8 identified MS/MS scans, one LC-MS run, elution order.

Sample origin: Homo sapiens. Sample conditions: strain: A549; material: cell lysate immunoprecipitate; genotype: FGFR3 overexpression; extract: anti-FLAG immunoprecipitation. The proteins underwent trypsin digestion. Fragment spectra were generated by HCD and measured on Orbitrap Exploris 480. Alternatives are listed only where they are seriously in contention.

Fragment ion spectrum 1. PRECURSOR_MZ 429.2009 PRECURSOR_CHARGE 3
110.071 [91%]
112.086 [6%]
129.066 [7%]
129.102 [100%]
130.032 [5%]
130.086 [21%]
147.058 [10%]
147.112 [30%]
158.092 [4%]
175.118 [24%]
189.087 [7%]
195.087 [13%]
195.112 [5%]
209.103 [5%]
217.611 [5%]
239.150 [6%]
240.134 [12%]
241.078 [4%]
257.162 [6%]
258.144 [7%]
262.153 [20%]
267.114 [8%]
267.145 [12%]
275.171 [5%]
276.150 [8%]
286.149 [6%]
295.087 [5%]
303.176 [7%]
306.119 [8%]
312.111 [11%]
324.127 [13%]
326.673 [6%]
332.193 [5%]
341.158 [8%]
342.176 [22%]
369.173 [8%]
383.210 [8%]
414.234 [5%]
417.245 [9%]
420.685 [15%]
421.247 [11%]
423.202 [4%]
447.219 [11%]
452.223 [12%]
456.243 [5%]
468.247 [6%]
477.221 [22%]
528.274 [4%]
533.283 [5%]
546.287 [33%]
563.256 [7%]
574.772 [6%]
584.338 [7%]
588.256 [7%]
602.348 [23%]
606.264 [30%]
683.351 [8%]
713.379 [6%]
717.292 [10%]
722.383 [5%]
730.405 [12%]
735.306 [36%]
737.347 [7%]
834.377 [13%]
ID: HGEKVEEC[+71.0371]QR, 90%
Fragment assignments: imm H = 110.07, imm R-NH3 = 112.09, y1-NH3 = 158.09, y1 = 175.12, b2 = 195.09, b4-H2O++ = 217.61, b5-H2O++ = 267.15, b5++ = 276.15, y2-NH3 = 286.15, y2 = 303.18, b3-H2O = 306.12, b3 = 324.13, int GEKV = 414.23, precursor-H2O+++ = 423.20, b4 = 452.22, y3 = 477.22, b5-H2O = 533.28, y9++ = 574.77, y4-H2O = 588.26, y4 = 606.26, y5-H2O = 717.29, y5 = 735.31, y6 = 834.38

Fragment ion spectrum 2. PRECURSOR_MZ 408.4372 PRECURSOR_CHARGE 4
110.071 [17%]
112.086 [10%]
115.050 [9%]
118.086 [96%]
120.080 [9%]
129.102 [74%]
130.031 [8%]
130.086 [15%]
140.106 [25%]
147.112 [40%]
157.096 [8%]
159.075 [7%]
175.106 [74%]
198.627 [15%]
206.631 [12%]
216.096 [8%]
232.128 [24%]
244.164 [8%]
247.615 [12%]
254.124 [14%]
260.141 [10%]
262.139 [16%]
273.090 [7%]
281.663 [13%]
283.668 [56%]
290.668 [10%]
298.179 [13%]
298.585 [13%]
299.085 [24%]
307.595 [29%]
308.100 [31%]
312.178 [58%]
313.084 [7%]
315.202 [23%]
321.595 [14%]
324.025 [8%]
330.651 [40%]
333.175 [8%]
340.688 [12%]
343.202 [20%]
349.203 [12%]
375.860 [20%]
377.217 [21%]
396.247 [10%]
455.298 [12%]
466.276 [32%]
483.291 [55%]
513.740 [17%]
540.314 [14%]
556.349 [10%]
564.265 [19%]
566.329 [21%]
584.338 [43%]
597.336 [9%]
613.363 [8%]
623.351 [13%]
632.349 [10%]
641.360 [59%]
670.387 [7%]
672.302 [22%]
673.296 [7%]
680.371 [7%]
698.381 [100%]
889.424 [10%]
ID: C[+71.0371]LSETHGEREPC[+71.0371]K, 90%
Fragment assignments: imm H = 110.07, imm R-NH3 = 112.09, y1-H2O = 129.10, y1-NH3 = 130.09, y1 = 147.11, a2 = 260.14, y8++ = 513.74, y9++ = 564.27, y11++ = 672.30, y7 = 889.42

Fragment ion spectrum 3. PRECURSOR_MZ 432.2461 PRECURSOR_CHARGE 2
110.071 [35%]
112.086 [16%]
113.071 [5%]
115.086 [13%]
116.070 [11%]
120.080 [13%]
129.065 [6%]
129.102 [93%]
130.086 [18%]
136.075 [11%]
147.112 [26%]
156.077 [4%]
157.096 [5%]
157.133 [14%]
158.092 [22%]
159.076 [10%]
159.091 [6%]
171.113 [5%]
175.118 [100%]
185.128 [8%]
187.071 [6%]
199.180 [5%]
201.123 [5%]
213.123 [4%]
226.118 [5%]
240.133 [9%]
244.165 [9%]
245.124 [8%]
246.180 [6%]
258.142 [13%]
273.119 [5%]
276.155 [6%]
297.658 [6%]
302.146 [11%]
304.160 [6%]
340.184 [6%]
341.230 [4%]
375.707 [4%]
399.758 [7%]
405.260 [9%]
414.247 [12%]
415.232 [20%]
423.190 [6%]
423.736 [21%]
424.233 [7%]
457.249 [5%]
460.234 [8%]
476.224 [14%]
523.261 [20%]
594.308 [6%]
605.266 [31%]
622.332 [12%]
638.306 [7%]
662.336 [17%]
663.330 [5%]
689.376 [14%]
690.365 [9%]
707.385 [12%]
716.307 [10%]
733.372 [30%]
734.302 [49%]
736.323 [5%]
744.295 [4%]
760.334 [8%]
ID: GVLHAGPGR, 85%
Formula: C37H62N14O10 | Calculated mass: 862.4773 Da | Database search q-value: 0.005 | Order taken from the database: G1-V2, A5-G8
Fragment assignments: imm H = 110.07, imm R-NH3 = 112.09, a2 = 129.10, b2 = 157.10, y1-NH3 = 158.09, y1 = 175.12, int AGP = 226.12, y6++ = 297.66, precursor-NH3++ = 423.74, y5 = 457.25, y6 = 594.31, b8 = 689.38, y7-NH3 = 690.37, y7 = 707.39

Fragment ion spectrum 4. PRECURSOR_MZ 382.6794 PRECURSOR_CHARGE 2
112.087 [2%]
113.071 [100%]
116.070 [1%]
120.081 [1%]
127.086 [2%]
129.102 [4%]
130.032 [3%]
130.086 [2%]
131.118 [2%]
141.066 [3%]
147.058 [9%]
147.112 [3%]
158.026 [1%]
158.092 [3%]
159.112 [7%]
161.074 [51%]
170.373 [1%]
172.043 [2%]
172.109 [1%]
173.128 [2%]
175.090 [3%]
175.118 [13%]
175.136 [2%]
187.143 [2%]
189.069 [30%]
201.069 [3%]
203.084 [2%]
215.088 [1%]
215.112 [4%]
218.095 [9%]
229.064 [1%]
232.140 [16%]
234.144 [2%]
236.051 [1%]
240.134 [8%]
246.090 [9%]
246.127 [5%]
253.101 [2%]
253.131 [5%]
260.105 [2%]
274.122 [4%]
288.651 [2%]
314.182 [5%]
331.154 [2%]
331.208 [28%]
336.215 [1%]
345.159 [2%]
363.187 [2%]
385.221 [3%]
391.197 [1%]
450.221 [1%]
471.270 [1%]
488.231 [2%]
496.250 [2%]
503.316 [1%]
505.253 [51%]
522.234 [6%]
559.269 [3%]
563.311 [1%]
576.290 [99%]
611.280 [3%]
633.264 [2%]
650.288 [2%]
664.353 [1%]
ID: GMAC[+71.0371]VGR, 90%
Fragment assignments: imm R-NH3 = 112.09, y1-NH3 = 158.09, a2 = 161.07, int MA-CO = 175.09, y1 = 175.12, b2 = 189.07, int MA = 203.08, y2-NH3 = 215.11, int AC[+71.0371]-CO = 218.10, y2 = 232.14, int AC[+71.0371] = 246.09, int C[+71.0371]V-CO = 246.13, y4++ = 253.13, b3 = 260.11, int C[+71.0371]V = 274.12, y5++ = 288.65, y3-NH3 = 314.18, y3 = 331.21, int AC[+71.0371]V = 345.16, y4-NH3 = 488.23, y4 = 505.25, y5-NH3 = 559.27, y5 = 576.29

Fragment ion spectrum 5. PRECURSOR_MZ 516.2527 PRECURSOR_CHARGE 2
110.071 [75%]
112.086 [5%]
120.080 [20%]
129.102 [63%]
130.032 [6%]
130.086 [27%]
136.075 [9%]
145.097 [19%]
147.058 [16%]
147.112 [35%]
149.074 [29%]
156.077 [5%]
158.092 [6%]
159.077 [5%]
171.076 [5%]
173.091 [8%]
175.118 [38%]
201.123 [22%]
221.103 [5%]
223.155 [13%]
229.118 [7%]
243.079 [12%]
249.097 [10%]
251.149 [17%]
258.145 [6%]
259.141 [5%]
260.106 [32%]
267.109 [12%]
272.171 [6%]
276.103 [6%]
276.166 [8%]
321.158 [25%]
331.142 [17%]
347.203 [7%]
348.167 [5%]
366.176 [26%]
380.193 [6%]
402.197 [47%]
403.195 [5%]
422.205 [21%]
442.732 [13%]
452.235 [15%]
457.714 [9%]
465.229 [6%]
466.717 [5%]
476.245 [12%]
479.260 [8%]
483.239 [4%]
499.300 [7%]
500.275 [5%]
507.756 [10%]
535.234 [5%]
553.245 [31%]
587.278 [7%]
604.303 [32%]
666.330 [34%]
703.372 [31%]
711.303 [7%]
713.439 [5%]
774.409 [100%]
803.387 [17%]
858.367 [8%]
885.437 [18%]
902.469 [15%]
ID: VEHLMTC[+71.0371]K, 90%
Fragment assignments: imm H = 110.07, y1-H2O = 129.10, y1-NH3 = 130.09, y1 = 147.11, a2 = 201.12, b2 = 229.12, y2 = 321.16, b3-H2O = 348.17, b3 = 366.18, int EHL = 380.19, y6++ = 402.20, y3 = 422.21, y7-H2O++ = 457.71, y7++ = 466.72, b4 = 479.26, int HLMT = 483.24, y4-H2O = 535.23, y4 = 553.25, y5 = 666.33, y6 = 803.39

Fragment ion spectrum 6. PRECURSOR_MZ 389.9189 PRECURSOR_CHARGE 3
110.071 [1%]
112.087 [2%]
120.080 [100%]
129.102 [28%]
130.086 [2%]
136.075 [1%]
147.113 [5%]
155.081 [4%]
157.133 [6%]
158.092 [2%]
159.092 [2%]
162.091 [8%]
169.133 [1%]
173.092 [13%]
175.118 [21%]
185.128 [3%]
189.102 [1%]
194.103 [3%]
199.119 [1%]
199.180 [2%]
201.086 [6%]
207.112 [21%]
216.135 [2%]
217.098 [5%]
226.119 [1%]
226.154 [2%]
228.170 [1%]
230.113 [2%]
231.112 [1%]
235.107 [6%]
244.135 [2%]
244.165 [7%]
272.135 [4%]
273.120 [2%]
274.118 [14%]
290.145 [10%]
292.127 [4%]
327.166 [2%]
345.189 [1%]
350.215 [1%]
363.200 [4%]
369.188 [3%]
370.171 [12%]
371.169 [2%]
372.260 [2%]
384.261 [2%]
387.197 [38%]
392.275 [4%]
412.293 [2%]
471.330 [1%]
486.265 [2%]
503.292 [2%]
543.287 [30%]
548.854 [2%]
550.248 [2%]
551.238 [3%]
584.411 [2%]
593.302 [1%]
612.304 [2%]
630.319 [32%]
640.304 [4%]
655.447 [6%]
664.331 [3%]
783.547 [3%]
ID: AEAIKALVKPK, 90%
Formula: C54H98N14O14 | Calculated mass: 1166.7387 Da | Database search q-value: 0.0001 | Order taken from the database: A3-I4
Fragment assignments: y1-H2O = 129.10, y1-NH3 = 130.09, y1 = 147.11, a2 = 173.09, b2 = 201.09, y2-H2O = 226.15, y2 = 244.17, y3 = 372.26, y7++ = 392.28, y4 = 471.33, y10++ = 548.85, y5 = 584.41, y6 = 655.45, y7 = 783.55
Apparently also in the isolation window: FSGVPDR (2+, m/z 389.20): y1 = 175.12, b2 = 235.11, y2 = 290.15, b3 = 292.13, y3 = 387.20, y4 = 486.27, y5 = 543.29, y6 = 630.32

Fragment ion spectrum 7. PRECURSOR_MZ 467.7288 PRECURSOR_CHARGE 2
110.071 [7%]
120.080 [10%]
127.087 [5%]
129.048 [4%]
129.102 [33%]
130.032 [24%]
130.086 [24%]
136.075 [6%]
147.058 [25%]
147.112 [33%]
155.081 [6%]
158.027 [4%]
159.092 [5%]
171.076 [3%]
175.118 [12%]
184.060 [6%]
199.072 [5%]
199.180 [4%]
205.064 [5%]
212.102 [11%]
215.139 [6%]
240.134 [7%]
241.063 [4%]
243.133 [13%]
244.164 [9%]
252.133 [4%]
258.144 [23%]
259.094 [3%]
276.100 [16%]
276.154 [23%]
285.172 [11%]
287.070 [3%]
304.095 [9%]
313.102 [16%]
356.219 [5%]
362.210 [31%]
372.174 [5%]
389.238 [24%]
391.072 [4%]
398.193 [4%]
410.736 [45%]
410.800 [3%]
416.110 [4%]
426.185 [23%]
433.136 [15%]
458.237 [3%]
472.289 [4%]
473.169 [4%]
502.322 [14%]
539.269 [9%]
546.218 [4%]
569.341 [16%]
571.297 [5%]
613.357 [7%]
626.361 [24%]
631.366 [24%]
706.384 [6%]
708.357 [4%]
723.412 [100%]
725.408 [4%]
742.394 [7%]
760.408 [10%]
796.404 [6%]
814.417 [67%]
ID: C[+71.0371]EELLEK, 90%
Fragment assignments: y1-H2O = 129.10, y1-NH3 = 130.09, a1 = 147.06, y1 = 147.11, y2-H2O = 258.14, a2 = 276.10, y2 = 276.15, b2 = 304.10, int ELL = 356.22, int EEL = 372.17, y3 = 389.24, b3 = 433.14, y4 = 502.32, b4 = 546.22, y5-H2O = 613.36, y5 = 631.37, y6-H2O = 742.39, y6 = 760.41

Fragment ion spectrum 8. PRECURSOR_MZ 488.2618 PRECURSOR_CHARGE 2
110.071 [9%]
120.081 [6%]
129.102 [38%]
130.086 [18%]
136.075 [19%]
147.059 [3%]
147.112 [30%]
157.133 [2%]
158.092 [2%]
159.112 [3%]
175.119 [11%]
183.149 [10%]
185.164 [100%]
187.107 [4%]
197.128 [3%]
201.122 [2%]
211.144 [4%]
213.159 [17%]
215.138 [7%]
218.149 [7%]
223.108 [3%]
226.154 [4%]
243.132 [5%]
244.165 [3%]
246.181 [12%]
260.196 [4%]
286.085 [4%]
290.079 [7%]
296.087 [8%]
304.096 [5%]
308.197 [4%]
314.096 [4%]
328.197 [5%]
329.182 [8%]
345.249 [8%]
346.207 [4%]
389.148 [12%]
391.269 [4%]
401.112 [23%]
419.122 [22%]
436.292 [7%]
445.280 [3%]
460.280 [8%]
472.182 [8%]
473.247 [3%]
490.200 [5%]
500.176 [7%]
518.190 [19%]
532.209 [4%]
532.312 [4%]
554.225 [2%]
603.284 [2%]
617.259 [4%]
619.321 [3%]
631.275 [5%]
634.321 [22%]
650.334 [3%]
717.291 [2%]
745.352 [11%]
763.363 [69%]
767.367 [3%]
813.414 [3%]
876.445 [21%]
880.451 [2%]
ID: VIEC[+71.0371]DVVK, 90%
Fragment assignments: y1-H2O = 129.10, y1-NH3 = 130.09, y1 = 147.11, a2 = 185.16, b2 = 213.16, int IE-CO = 215.14, int IE = 243.13, y2 = 246.18, int EC[+71.0371]-H2O = 286.09, int C[+71.0371]D = 290.08, int EC[+71.0371] = 304.10, y3 = 345.25, int C[+71.0371]DV = 389.15, int EC[+71.0371]D-H2O = 401.11, int EC[+71.0371]D = 419.12, y4 = 460.28, int EC[+71.0371]DV = 518.19, int IEC[+71.0371]D = 532.21, b5 = 631.28, y5 = 634.32, y6-H2O = 745.35, y6 = 763.36, y7 = 876.45